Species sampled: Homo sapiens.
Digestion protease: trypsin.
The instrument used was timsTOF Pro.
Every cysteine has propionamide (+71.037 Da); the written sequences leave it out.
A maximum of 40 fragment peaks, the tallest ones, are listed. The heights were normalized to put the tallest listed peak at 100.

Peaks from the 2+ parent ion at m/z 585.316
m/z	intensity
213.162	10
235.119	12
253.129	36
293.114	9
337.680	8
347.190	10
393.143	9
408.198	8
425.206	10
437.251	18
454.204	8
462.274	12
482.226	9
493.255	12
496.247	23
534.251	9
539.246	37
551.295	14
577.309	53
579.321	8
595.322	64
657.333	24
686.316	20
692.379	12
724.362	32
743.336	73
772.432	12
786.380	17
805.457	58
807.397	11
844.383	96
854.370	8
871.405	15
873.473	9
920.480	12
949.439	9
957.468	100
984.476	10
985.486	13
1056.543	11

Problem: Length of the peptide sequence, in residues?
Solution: It has 11 residues.

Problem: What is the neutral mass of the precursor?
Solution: 1168.617 Da, the result of (m/z minus 1.00728) times 2.

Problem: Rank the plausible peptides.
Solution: LVLTGFGGYDK
Assignment confidence: high

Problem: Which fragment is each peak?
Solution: 213.162 is b2, 393.143 is internal GGYD, 425.206 is y3, 482.226 is y4, 539.246 is y5, 686.316 is y6, 743.336 is y7, 844.383 is y8, 957.468 is y9, 1056.543 is y10